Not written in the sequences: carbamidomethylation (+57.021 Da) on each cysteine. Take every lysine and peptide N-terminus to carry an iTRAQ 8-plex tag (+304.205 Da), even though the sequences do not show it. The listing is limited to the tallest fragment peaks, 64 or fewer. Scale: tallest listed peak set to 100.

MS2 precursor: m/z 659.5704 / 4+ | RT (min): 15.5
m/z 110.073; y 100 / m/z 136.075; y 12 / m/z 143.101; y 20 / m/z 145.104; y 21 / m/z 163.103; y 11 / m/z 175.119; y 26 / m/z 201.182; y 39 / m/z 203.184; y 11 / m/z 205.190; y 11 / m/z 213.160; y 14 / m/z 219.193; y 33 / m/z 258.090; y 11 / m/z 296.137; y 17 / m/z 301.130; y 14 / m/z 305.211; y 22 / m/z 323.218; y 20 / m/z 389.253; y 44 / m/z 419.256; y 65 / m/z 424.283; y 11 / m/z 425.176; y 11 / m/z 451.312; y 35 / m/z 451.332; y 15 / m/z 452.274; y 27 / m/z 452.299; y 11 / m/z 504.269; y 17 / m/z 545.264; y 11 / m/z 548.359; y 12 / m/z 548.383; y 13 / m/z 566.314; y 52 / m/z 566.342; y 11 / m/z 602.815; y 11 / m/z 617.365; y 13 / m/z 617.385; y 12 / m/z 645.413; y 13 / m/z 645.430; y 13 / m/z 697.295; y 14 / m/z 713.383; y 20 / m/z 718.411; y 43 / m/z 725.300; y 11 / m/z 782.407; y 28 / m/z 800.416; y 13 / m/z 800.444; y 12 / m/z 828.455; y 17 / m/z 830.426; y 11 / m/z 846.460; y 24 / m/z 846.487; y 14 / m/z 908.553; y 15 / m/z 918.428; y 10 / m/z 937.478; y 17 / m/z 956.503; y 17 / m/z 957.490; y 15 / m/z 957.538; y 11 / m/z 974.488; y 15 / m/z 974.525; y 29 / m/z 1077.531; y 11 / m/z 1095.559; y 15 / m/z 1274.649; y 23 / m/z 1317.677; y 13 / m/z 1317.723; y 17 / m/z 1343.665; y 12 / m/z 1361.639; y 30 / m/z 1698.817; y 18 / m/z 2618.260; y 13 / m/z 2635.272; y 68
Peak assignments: immonium H = 110.07; immonium Y = 136.08; y1 = 175.12; internal YH = 301.13; intact tag = 305.21; y3 = 389.25; a1 = 424.28; internal GTHE = 425.18; b1 = 452.27; y4 = 504.27; b2 = 566.31; y5 = 617.37; b3 = 713.38; y6 = 718.41; b4-H2O = 782.41; b4 = 800.42; y7-H2O = 828.46; y7 = 846.46; y15^2 = 918.43; b5 = 937.48; y8-H2O = 956.50; y8-NH3 = 957.49; y8 = 974.53; b7-H2O = 1077.53; b7 = 1095.56; y10 = 1274.65; b9-H2O = 1343.67; b9 = 1361.64; y14 = 1698.82; prec = 2635.27
Candidate sequences: {"FNFSHGTHEYHQQTLDTLR": 0.99}
Modifications: only the fixed ones; Precursor mass error: -13.5 ppm; Explained intensity: 57%; Backbone bonds with an ion: 14 of 18; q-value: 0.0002; Order not fixed by the main ion series: G6-T7, H8-E9, Y10-H11, T17-L18

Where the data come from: Sample organism: Arachis hypogaea. Sample details: run type: fraction series; material: shell; extract: high-pH reversed-phase peptide fraction; itraq channels: mixed treatment conditions. The proteins had been digested by trypsin. The measurements were made on TripleTOF 5600.